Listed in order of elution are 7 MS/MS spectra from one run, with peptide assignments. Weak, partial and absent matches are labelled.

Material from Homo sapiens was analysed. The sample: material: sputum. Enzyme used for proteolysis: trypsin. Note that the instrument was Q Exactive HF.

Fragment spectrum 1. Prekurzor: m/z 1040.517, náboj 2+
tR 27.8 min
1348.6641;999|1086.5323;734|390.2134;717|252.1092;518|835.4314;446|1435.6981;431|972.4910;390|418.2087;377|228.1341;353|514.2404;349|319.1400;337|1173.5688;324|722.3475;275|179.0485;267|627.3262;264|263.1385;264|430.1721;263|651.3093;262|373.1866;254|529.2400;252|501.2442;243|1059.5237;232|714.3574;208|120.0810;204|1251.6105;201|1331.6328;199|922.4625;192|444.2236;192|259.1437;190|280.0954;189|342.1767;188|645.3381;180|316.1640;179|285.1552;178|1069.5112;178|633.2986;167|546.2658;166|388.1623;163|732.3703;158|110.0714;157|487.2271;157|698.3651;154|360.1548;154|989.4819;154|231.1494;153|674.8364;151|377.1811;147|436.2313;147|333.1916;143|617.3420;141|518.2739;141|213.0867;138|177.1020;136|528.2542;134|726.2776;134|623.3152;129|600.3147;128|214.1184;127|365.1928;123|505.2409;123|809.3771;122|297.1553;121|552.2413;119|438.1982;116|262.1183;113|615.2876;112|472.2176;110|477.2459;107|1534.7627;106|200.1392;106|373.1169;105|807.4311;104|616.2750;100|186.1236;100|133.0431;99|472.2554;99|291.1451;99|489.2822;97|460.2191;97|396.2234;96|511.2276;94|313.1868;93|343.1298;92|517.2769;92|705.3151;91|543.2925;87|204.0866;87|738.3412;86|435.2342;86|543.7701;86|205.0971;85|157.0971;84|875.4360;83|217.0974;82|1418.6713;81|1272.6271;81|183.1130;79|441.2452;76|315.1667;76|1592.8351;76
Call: GFGGVQVSPPNENVAIHNPF (very high)
Bonds covered: 13 of 19; Observed mass: 2079.019 Da
Peaks accounted for: y2 at 263.1385, y3 at 377.1811, y4 at 514.2404, y5 at 627.3262, y6 at 698.3651, y11 at 1251.6105, y12 at 1348.6641, y12++ at 674.8364, y13 at 1435.6981, y14 at 1534.7627, b2 at 205.0971, b3 at 262.1183, b4 at 319.1400, b5 at 418.2087, b6 at 546.2658, b7 at 645.3381, b8 at 732.3703, y3-NH3 at 360.1548, y12-NH3 at 1331.6328, y13-NH3 at 1418.6713, b6-H2O at 528.2542, b6-NH3 at 529.2400, b8-H2O at 714.3574, a2 at 177.1020, a4 at 291.1451, a5 at 390.2134, a6 at 518.2739, a7 at 617.3420, int. GGV at 214.1184, int. GVQ at 285.1552, int. QVS-H2O at 297.1553, int. QVS at 315.1667, int. GGVQ at 342.1767, int. IHN at 365.1928, int. AIHN at 436.2313, int. PPNE at 438.1982, int. PPNEN at 552.2413, int. PPNENV at 651.3093, imm. H at 110.0714, imm. F at 120.0810

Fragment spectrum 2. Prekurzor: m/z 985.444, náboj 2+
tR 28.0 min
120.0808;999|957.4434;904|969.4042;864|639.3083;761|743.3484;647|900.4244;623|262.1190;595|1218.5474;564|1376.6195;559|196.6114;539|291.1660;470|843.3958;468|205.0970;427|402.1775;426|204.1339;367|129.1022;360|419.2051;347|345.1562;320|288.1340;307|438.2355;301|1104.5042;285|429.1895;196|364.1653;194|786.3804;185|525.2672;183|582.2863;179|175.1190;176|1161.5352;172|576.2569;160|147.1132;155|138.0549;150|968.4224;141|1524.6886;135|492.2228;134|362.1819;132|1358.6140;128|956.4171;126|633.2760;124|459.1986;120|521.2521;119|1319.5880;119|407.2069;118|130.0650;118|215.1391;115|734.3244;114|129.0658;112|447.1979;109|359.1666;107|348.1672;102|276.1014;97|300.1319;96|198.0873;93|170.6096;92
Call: FGGAGGFGTGGFGGGFGGSFSGK (very high)
Bonds covered: 19 of 22; Observed mass: 1968.873 Da
Peaks accounted for: y1 at 147.1132, y2 at 204.1339, y3 at 291.1660, y4 at 438.2355, y5 at 525.2672, y6 at 582.2863, y7 at 639.3083, y8 at 786.3804, y9 at 843.3958, y10 at 900.4244, y11 at 957.4434, y12 at 1104.5042, y13 at 1161.5352, y14 at 1218.5474, y15 at 1319.5880, y16 at 1376.6195, b2 at 205.0970, b3 at 262.1190, b6 at 447.1979, y1-H2O at 129.1022, y16-H2O at 1358.6140, b6-H2O at 429.1895, b7-H2O at 576.2569, b8-H2O at 633.2760, b9-H2O at 734.3244, a6 at 419.2051, int. GA at 129.0658, imm. F at 120.0808

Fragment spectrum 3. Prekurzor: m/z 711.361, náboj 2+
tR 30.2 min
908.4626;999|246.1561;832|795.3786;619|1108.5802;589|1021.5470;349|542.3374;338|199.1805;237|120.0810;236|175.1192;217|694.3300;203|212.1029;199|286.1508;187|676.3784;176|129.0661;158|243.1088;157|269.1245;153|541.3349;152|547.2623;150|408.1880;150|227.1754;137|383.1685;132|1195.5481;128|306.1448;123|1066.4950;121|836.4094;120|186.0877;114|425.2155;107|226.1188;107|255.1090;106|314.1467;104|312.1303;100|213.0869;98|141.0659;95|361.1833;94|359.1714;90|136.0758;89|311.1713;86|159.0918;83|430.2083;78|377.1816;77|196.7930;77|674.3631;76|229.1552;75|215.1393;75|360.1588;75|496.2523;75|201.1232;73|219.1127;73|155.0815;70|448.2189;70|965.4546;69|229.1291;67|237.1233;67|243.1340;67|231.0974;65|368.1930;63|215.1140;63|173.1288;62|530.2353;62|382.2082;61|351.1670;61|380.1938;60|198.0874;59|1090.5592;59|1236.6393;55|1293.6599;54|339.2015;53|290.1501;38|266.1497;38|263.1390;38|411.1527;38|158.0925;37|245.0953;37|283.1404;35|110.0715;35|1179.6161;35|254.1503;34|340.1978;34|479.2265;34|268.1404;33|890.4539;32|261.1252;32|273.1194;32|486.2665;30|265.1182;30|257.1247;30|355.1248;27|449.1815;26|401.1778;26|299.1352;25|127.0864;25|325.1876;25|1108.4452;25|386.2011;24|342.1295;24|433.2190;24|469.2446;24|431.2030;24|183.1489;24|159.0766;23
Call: GAGGASILTFWDAR (very high)
Bonds covered: 12 of 13; Observed mass: 1420.707 Da
Peaks accounted for: y1 at 175.1192, y2 at 246.1561, y3 at 361.1833, y4 at 547.2623, y5 at 694.3300, y6 at 795.3786, y7 at 908.4626, y8 at 1021.5470, y9 at 1108.5802, y10 at 1179.6161, y11 at 1236.6393, y12 at 1293.6599, b2 at 129.0661, b3 at 186.0877, b4 at 243.1088, b5 at 314.1467, b6 at 401.1778, y2-NH3 at 229.1291, y4-NH3 at 530.2353, y7-H2O at 890.4539, y9-H2O at 1090.5592, b6-H2O at 383.1685, b7-H2O at 496.2523, a3 at 158.0925, a4 at 215.1140, a5 at 286.1508, int. AS-H2O at 141.0659, int. AS at 159.0766, int. SI-CO at 173.1288, int. IL-CO at 199.1805, int. SI at 201.1232, int. LT at 215.1393, int. IL at 227.1754, int. AGGA at 257.1247, int. GGAS at 273.1194, int. FWD at 449.1815, imm. F at 120.0810, imm. W at 159.0918

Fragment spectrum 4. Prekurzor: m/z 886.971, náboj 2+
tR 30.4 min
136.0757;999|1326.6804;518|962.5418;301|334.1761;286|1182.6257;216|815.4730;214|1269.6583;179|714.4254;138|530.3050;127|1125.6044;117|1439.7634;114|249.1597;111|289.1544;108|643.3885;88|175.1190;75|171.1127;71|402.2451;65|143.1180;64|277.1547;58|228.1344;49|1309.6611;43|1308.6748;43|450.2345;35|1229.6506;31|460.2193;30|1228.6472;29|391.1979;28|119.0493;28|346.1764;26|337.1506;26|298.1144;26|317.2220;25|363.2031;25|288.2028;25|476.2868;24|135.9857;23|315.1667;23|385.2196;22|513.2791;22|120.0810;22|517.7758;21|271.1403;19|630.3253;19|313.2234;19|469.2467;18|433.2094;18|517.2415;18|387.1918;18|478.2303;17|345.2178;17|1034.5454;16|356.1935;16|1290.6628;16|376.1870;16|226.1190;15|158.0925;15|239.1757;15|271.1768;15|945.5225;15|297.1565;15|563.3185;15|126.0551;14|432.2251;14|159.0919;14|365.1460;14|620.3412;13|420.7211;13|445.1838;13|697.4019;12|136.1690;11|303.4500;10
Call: GLYLGSGYFTAIQNLR (very high)
Bonds covered: 14 of 15; Observed mass: 1771.927 Da
Peaks accounted for: y1 at 175.1190, y2 at 288.2028, y3 at 402.2451, y4 at 530.3050, y5 at 643.3885, y6 at 714.4254, y7 at 815.4730, y8 at 962.5418, y9 at 1125.6044, y10 at 1182.6257, y11 at 1269.6583, y12 at 1326.6804, y13 at 1439.7634, b2 at 171.1127, b3 at 334.1761, y1-NH3 at 158.0925, y2-NH3 at 271.1768, y3-NH3 at 385.2196, y4-NH3 at 513.2791, y6-NH3 at 697.4019, y8-NH3 at 945.5225, y12-H2O at 1308.6748, y12-NH3 at 1309.6611, b7-H2O at 630.3253, a2 at 143.1180, int. NL at 228.1344, int. LY-CO at 249.1597, int. LY at 277.1547, int. LGSG at 315.1667, int. IQN at 356.1935, int. GSGY at 365.1460, imm. F at 120.0810, imm. Y at 136.0757

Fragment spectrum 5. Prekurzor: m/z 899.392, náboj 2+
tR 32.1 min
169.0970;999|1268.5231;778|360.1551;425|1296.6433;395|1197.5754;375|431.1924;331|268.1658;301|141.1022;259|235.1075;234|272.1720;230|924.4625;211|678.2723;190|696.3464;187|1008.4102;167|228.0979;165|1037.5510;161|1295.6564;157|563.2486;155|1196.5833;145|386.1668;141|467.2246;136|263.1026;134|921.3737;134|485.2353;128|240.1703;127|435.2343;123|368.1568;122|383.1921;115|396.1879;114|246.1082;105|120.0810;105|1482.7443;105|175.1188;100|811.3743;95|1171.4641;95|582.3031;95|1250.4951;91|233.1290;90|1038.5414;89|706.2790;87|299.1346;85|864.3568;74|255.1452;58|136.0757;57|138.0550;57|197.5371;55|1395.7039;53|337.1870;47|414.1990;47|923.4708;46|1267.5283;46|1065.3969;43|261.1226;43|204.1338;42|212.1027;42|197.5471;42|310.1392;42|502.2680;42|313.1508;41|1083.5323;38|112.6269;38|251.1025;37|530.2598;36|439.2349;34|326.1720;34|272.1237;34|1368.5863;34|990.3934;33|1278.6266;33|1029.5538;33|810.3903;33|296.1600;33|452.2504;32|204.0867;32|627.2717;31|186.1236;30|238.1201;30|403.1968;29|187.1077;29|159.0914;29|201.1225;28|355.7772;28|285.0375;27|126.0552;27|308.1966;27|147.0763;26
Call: DFPAVPYSGWDFN[Ammonia-loss]DGK (moderate)
Observed mass: 1796.769 Da
Peaks accounted for: y2 at 204.1338, y5 at 563.2486, y6 at 678.2723, y7 at 864.3568, y8 at 921.3737, y9 at 1008.4102, y10 at 1171.4641, y11 at 1268.5231, b2 at 263.1026, b3 at 360.1551, b4 at 431.1924, b5 at 530.2598, y2-H2O at 186.1236, y2-NH3 at 187.1077, y9-H2O at 990.3934, a2 at 235.1075, a4 at 403.1968, a5 at 502.2680, int. PAV at 268.1658, int. PYSGWD at 706.2790, imm. F at 120.0810, imm. Y at 136.0757, imm. W at 159.0914

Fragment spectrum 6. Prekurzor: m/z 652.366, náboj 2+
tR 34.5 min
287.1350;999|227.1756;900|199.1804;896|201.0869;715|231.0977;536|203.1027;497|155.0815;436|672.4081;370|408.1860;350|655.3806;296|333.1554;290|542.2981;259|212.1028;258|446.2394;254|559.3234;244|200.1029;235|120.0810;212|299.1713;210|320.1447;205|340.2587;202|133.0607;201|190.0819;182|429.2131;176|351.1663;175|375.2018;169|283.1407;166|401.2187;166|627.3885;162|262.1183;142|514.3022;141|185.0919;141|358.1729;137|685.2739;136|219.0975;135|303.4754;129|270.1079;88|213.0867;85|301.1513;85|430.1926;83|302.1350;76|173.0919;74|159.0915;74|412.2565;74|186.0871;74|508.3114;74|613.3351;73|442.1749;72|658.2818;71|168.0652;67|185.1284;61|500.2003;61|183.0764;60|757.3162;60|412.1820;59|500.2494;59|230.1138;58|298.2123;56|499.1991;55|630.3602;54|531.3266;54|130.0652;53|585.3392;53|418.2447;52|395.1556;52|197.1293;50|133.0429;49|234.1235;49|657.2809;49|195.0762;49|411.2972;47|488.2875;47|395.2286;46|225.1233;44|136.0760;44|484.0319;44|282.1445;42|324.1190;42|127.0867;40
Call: ILLANFLAQTEA (very high)
Bonds covered: 6 of 11; Observed mass: 1302.717 Da
Peaks accounted for: y2 at 219.0975, y3 at 320.1447, b2 at 227.1756, b3 at 340.2587, b4 at 411.2972, b6 at 672.4081, y2-H2O at 201.0869, y3-H2O at 302.1350, y4-H2O at 430.1926, b5-NH3 at 508.3114, b6-NH3 at 655.3806, a2 at 199.1804, int. AQT-H2O at 283.1407, int. LLA at 298.2123, int. LAN at 299.1713, int. AQT at 301.1513, int. ANF at 333.1554, int. NFL at 375.2018, int. LLAN at 412.2565, int. LANF at 446.2394, imm. F at 120.0810

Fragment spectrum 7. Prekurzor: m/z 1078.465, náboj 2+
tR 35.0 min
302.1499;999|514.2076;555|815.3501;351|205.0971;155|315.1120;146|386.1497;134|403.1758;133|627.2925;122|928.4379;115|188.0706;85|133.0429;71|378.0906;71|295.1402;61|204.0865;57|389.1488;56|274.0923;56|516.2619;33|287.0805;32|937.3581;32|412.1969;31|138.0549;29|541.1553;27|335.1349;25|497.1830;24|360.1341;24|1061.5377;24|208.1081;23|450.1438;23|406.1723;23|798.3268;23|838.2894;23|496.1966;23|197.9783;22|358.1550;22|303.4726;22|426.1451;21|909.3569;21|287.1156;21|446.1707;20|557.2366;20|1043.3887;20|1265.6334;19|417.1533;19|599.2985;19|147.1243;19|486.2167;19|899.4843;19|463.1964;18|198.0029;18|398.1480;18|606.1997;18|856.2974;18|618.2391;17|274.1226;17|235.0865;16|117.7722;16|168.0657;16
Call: DLC[Carbamidomethyl]GC[Carbamidomethyl]YSVSSVLPGC[Carbamidomethyl]AQPW (high)
Bonds covered: 8 of 18; Observed mass: 2154.915 Da
Peaks accounted for: y1 at 205.0971, y2 at 302.1499, y7 at 815.3501, y8 at 928.4379, b3 at 389.1488, b4 at 446.1707, b5 at 606.1997, b7 at 856.2974, y3-H2O at 412.1969, y7-NH3 at 798.3268, b7-H2O at 838.2894, b8-H2O at 937.3581, int. LC[Carbamidomethyl] at 274.1226, int. PGC[Carbamidomethyl] at 315.1120, int. C[Carbamidomethyl]AQ at 360.1341, int. C[Carbamidomethyl]GC[Carbamidomethyl] at 378.0906, int. PGC[Carbamidomethyl]A at 386.1497, int. GC[Carbamidomethyl]AQ at 417.1533, int. PGC[Carbamidomethyl]AQ at 514.2076, int. C[Carbamidomethyl]GC[Carbamidomethyl]Y at 541.1553, imm. C(cam) at 133.0429